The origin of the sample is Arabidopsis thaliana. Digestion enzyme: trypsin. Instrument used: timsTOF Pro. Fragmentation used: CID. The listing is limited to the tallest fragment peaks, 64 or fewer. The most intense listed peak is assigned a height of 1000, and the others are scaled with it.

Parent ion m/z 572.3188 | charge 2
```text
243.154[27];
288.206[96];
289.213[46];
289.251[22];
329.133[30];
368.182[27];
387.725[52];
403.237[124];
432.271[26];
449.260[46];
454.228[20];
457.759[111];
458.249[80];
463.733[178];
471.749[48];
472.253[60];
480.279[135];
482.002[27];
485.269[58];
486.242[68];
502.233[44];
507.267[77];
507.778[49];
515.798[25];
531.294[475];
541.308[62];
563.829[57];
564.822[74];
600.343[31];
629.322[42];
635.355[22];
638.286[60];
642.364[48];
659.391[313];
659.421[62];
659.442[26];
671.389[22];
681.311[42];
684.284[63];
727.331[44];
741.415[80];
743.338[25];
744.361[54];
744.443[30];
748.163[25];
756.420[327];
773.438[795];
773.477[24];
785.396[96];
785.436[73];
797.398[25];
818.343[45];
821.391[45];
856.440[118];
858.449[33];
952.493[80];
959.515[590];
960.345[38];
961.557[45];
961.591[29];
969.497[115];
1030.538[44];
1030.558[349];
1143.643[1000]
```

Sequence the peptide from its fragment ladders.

At charge 2+, a precursor m/z of 572.3188 gives a neutral mass of 1142.623 Da.

y series, read from the C-terminus, starting from water plus a proton (19.018):
y2 288.206: +269.188 = tentatively L/I + R, order unknown
y3 403.237: +115.031 = D
y4 531.294: +128.057 = Q
y5 659.391: +128.097 = K
y6 773.438: +114.047 = N
y7 959.515: +186.077 = W
y8 1030.538: +71.023 = A
What remains between the final y ion and the whole peptide (MH+)? 113.09 = L/I

With a proton (1.007) as the starting point, the b ladder from the N-terminus reads:
b? 741.415: +740.408 = a gap that this step does not resolve
b? 856.440: +115.025 = D
Remainder from the last b ion to MH+ minus water: 269.18 = tentatively L/I + R, order unknown

Putting the steps together: LAWNKQD<269.188>. This is not a full sequence. L stands for leucine or isoleucine, which have the same mass.

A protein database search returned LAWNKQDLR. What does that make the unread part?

- LR: calculated 269.185, observed 269.188
Whole peptide: calculated 1142.620 Da, measured 1142.623.

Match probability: 0.99
Ion assignments: 288.21 = y2 | 403.24 = y3 | 471.75 = y7-NH3^2 | 485.27 = b8^2 | 507.27 = y8-NH3^2 | 531.29 = y4 | 642.36 = y5-NH3 | 659.39 = y5 | 741.42 = b6 | 756.42 = y6-NH3 | 773.44 = y6 | 856.44 = b7 | 952.49 = b8-NH3 | 959.52 = y7 | 969.50 = b8 | 1030.54 = y8 | 1143.64 = precursor